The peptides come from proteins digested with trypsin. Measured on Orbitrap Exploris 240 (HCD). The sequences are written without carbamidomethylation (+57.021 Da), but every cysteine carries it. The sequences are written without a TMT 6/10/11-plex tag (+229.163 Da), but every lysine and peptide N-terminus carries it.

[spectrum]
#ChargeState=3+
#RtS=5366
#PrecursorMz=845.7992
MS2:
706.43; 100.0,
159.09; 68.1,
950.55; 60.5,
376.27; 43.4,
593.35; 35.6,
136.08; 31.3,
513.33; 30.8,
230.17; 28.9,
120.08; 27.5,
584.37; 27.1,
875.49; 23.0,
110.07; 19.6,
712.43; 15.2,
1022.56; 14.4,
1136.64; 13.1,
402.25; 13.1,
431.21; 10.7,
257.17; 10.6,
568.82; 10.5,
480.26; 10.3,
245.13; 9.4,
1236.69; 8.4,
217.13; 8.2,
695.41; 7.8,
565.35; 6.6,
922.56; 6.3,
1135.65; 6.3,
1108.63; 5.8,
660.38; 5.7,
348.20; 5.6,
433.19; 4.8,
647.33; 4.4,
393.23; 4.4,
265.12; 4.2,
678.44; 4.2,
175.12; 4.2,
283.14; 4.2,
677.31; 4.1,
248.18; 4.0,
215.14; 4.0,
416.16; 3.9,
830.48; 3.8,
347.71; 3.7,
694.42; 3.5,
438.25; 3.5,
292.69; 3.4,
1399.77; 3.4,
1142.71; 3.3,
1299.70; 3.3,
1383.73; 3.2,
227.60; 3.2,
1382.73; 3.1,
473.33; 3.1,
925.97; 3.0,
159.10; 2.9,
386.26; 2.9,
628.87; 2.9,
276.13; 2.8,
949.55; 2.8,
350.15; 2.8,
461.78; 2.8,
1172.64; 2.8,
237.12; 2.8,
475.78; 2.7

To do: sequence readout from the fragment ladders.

Precursor: m/z 845.7992; charge: 3+; neutral mass: 2534.376 Da.

y series, C-terminal end first, starting from the mass of water plus a proton (19.018):
y1 376.27: +357.25 = K(+229.16)
y2 513.33: +137.06 = H
y3 584.37: +71.04 = A
y4 712.43: +128.06 = Q
y5 875.49: +163.06 = Y
y6 1022.56: +147.07 = F
y7 1135.65: +113.09 = L/I
y8 1236.69: +101.04 = T
y9 1399.77: +163.08 = Y
From the last y ion up to MH+: 1135.61 = residues left unassigned

b series, read from the N-terminus, beginning at a proton (1.007):
b1 393.23: +392.22 = Y with the terminal +229.16
b2 480.26: +87.03 = S
b3 593.35: +113.09 = L/I
b4 706.43: +113.08 = L/I
b6 950.55: +244.12 = possibly F + P, or L/I + M
b7 1136.64: +186.09 = W
b8 1299.70: +163.06 = Y

Combined: YSLL{244.12}WYTLFYQAHK. These steps give only the mass of each gap. Mass does not tell L from I, so L stands for either.

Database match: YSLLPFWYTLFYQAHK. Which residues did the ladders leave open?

PF accounts for the 244.12 gap (calc. 244.121).
Total: 2534.377 Da calculated, 2534.376 Da from the precursor.

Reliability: secure, 99%
Fragment ions:
imm(H) 110.07
imm(F) 120.08
imm(Y) 136.08
imm(W) 159.09
internal TL 215.14
internal PF-CO 217.13
cleaved tag 230.17
internal YT-CO 237.12
internal PF 245.13
y2++ 257.17
internal YT 265.12
y3++ 292.69
y4-NH3++ 348.20
internal WY 350.15
y1 376.27
b1 393.23
internal PFW 431.21
y5++ 438.25
b2 480.26
y2 513.33
a3 565.35
y3 584.37
b3 593.35
a4 678.44
y4-H2O 694.42
y4-NH3 695.41
b4 706.43
y4 712.43
y5 875.49
a6 922.56
b6 950.55
y6 1022.56
a7 1108.63
y7 1135.65
b7 1136.64
y8 1236.69
b8 1299.70
b9-H2O 1382.73
b9-H2O M+1 1383.73
y9 1399.77